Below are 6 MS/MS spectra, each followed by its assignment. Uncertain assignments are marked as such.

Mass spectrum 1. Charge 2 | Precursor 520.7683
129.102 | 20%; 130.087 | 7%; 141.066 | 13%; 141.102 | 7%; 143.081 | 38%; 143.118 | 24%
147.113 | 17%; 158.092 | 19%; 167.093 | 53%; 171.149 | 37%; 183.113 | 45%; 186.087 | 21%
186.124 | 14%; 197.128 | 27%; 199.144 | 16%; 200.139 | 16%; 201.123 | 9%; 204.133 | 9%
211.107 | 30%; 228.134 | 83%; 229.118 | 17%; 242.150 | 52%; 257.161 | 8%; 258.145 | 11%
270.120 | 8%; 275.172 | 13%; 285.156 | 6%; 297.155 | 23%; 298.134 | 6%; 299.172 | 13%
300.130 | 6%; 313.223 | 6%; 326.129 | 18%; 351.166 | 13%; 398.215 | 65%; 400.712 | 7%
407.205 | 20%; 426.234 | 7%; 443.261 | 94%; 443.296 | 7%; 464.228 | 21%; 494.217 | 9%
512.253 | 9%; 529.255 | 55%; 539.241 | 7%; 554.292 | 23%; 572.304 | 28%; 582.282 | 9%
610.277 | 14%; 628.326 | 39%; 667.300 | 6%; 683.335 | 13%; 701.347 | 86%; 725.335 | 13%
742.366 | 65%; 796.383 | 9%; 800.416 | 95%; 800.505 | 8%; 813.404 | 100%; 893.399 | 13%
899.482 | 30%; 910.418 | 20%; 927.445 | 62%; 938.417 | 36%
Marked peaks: 147.113 [y1 +K], 204.133 [y2 +G], 398.215 [y3 +H[+57.0215]], 529.255 [y4 +M], 628.326 [y5 +V], 742.366 [y6 +N], 813.404 [y7 +A], 407.205 [y7^2+], 927.445 [y8 +N], 464.228 [y8^2+], 228.134 [b2 +LN], 299.172 [b3 +A], 129.102 [y1-H2O], 130.087 [y1-NH3], 186.124 [y2-H2O], 725.335 [y6-NH3], 796.383 [y7-NH3], 910.418 [y8-NH3], 211.107 [b2-NH3], 200.139 [a2], 512.253 [p-NH3^2+], 285.156 [int(ANV)], 300.130 [int(NAN)], 539.241 [int(NVMH[+57.0215])]
Ranking:
- LNANVMH[+57.0215]GK (0.75)
Observed mass: 1039.522 Da

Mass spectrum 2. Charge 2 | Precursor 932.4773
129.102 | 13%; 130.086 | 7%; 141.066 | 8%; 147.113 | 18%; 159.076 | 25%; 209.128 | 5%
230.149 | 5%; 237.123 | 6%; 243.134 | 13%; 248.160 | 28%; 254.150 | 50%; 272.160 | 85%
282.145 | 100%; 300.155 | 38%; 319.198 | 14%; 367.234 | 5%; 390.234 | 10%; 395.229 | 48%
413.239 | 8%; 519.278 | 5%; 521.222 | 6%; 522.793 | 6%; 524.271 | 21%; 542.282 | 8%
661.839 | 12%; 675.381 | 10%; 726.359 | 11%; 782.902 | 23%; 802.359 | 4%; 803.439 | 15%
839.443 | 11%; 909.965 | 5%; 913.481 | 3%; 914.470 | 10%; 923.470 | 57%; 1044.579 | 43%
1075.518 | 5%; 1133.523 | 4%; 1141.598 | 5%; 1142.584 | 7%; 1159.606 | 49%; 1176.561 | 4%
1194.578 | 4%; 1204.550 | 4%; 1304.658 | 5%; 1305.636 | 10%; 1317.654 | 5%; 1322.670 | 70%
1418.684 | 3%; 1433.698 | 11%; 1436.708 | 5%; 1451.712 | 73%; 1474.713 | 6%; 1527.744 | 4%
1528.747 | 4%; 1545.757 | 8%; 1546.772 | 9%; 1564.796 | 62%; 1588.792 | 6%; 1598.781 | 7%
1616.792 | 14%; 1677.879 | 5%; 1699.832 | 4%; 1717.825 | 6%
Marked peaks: 147.113 [y1 +K], 248.160 [y2 +T], 319.198 [y3 +A], 390.234 [y4 +A], 519.278 [y5 +E], 675.381 [y6 +R], 803.439 [y7 +Q], 1044.579 [y9 +LQ], 522.793 [y9^2+], 1159.606 [y10 +D], 1322.670 [y11 +Y], 661.839 [y11^2+], 1451.712 [y12 +E], 726.359 [y12^2+], 1564.796 [y13 +L], 782.902 [y13^2+], 1677.879 [y14 +L], 839.443 [y14^2+], 300.155 [b2 +E[+57.0215]L], 413.239 [b3 +L], 542.282 [b4 +E], 1474.713 [b11], 1545.757 [b12 +A], 1616.792 [b13 +A], 1717.825 [b14 +T], 129.102 [y1-H2O], 130.086 [y1-NH3], 230.149 [y2-H2O], 913.481 [y8-H2O], 914.470 [y8-NH3], 1141.598 [y10-H2O], 1142.584 [y10-NH3], 1304.658 [y11-H2O], 1305.636 [y11-NH3], 1433.698 [y12-H2O], 1546.772 [y13-H2O], 282.145 [b2-H2O], 395.229 [b3-H2O], 524.271 [b4-H2O], 802.359 [b6-H2O], 1527.744 [b12-H2O], 1598.781 [b13-H2O], 1699.832 [b14-H2O], 159.076 [a1], 272.160 [a2], 1588.792 [a13], 923.470 [p-H2O^2+], 243.134 [int(LE)], 521.222 [int(LEYD)], 1528.747 [b12-H2O M+1]
Ranking:
- E[+57.0215]LLEYDLQQREAATK (0.80)
- [+57.0215]-ELLEYDLQQREAATK (0.10)
Observed mass: 1862.940 Da

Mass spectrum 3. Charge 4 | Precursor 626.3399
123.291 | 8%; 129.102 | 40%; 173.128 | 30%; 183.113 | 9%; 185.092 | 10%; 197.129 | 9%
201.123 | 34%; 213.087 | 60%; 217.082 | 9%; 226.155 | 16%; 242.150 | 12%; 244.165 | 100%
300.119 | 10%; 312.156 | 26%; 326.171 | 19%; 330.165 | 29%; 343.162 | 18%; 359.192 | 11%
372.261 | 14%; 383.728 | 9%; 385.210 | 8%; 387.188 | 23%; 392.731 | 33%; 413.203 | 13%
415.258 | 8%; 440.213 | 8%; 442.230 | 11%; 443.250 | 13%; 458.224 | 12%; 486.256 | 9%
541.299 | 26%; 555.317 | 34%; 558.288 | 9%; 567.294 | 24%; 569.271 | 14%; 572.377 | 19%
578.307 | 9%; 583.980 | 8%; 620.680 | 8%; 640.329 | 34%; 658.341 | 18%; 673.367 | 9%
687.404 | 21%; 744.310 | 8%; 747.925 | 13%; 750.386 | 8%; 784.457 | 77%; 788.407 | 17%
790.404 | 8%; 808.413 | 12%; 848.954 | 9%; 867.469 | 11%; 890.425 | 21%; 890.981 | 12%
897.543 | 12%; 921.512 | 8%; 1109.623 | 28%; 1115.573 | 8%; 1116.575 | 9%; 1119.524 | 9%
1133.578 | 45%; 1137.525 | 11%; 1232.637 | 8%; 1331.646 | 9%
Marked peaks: 244.165 [y2 +PK], 372.261 [y3 +K], 572.377 [y5 +SL], 687.404 [y6 +D], 784.457 [y7 +P], 392.731 [y7^2+], 897.543 [y8 +L], 1133.578 [y10 +PD[+23.9581]], 567.294 [y10^2+], 1232.637 [y11 +V], 673.367 [y12^2+ +I], 201.123 [b2 +IS], 330.165 [b3 +E], 443.250 [b4 +I], 658.341 [b6 +QS], 129.102 [y1-H2O], 226.155 [y2-H2O], 383.728 [y7-H2O^2+], 1115.573 [y10-H2O], 558.288 [y10-H2O^2+], 750.386 [y14-H2O^2+], 183.113 [b2-H2O], 312.156 [b3-H2O], 640.329 [b6-H2O], 173.128 [a2], 415.258 [a4], 185.092 [int(PD-CO)], 197.129 [int(VP)], 213.087 [int(PD)], 217.082 [int(SE)], 242.150 [int(IQ)], 300.119 [int(PDS)], 326.171 [int(LPD)], 385.210 [int(GDIV)], 387.188 [int(LTGD)], 413.203 [int(LPDS)], 458.224 [int(SEIQ)], 541.299 [int(PDSLK)], 1116.575 [y10-H2O M+1]
Ranking:
- ISEIQSILTGDIVPDLPDSLKPK and an aluminium ion in place of three protons (+23.958 Da), position not fixed by the fragments (0.90)
Observed mass: 2501.330 Da

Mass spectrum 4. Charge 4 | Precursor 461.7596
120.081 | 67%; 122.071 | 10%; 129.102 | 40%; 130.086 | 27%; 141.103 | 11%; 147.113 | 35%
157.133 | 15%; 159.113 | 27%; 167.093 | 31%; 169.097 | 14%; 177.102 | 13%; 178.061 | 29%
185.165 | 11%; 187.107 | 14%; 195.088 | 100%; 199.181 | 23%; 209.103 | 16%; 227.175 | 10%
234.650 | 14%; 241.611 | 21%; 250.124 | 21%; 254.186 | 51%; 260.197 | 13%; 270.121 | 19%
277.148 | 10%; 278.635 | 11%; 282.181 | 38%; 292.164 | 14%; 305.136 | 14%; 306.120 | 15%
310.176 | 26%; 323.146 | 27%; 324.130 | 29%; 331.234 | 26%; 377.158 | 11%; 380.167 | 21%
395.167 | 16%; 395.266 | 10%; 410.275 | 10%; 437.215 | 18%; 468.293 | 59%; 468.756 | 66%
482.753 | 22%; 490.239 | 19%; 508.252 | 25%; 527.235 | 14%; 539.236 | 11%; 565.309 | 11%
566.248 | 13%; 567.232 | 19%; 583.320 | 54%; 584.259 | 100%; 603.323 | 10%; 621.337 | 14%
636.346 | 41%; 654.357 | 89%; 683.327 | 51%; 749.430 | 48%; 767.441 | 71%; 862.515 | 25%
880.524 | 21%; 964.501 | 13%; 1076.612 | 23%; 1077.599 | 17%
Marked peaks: 147.113 [y1 +K], 260.197 [y2 +I], 331.234 [y3 +A], 468.293 [y4 +H], 234.650 [y4^2+], 565.309 [y5 +N[-17.0265]], 636.346 [y6 +A], 749.430 [y7 +L], 862.515 [y8 +I], 195.088 [b2 +GH], 323.146 [b3 +Q], 380.167 [b4 +G], 527.235 [b5 +F], 584.259 [b6 +G], 683.327 [b7 +V], 129.102 [y1-H2O], 130.086 [y1-NH3], 305.136 [b3-H2O], 306.120 [b3-NH3], 566.248 [b6-H2O], 567.232 [b6-NH3], 964.501 [b10-H2O], 482.753 [b10-H2O^2+], 167.093 [a2], 159.113 [int(SV-CO)], 169.097 [int(SV-H2O)], 187.107 [int(SV)], 199.181 [int(IL-CO)], 209.103 [int(HA)], 227.175 [int(IL)], 377.158 [int(AN[-17.0265]HA)], 120.081 [imm F]
Ranking:
- GHQGFGVLSVILAN[-17.0265]HAIK (0.75)
Observed mass: 1843.009 Da

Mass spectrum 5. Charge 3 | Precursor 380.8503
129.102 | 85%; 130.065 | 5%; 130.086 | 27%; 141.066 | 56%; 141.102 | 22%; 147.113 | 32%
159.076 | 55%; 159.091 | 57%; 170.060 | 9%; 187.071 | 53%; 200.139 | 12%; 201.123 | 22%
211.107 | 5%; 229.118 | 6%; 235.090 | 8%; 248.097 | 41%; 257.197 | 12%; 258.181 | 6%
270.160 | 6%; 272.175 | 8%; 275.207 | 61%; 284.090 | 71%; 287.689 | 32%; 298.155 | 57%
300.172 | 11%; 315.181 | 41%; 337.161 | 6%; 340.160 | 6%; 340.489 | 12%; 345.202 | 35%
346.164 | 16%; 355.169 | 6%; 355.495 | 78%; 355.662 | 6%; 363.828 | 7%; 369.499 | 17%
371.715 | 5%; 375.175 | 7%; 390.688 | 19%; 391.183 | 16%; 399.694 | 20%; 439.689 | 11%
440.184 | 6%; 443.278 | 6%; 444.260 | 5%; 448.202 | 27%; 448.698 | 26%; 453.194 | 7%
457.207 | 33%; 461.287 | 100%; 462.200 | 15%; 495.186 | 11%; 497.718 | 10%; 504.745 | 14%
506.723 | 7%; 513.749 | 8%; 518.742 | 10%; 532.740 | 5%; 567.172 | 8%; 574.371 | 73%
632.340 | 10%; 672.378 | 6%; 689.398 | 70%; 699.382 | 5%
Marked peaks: no assignments
Ranking: unassigned
Observed mass: 1139.529 Da

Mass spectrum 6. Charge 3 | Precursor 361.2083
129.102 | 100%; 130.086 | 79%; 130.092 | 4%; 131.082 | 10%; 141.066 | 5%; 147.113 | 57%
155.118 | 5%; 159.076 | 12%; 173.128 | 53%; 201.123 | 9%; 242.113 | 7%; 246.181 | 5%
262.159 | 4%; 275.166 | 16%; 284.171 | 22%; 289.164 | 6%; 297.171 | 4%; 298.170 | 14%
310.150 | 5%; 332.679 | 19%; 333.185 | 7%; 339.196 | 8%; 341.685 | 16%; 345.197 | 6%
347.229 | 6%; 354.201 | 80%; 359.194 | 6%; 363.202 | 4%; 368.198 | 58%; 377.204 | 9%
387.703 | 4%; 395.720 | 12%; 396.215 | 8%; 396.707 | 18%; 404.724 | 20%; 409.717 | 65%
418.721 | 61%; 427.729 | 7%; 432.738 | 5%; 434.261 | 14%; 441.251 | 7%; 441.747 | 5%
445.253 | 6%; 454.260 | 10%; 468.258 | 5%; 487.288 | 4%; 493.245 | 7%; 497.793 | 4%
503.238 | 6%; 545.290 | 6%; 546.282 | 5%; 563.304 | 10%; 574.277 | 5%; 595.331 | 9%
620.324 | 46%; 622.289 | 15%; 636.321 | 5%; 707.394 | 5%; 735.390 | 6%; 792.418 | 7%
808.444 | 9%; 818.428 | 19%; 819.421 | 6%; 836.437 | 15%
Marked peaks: 147.113 [y1 +K], 246.181 [y2 +V], 347.229 [y3 +T], 487.288 [y5 +S[-18.0106]A], 363.202 [y7^2+ +TH], 441.251 [y8^2+ +R], 497.793 [y9^2+ +I], 201.123 [b2 +SI], 595.331 [b5 +RTH], 298.170 [b5^2+], 332.679 [b6^2+ +S[-18.0106]], 735.390 [b7 +A], 368.198 [b7^2+], 836.437 [b8 +T], 418.721 [b8^2+], 468.258 [b9^2+ +V], 129.102 [y1-H2O], 130.086 [y1-NH3], 432.738 [y8-NH3^2+], 289.164 [b5-H2O^2+], 359.194 [b7-H2O^2+], 818.428 [b8-H2O], 409.717 [b8-H2O^2+], 173.128 [a2], 707.394 [a7], 808.444 [a8], 141.066 [int(S[-18.0106]A)], 242.113 [int(S[-18.0106]AT)]
Ranking:
- SIRTHS[-18.0106]ATVK (0.80)
- SIRTHSAT[-18.0106]VK (0.05)
Observed mass: 1080.603 Da

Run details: Cleavage enzyme: trypsin. Fragmentation: HCD; instrument: Orbitrap Exploris 480.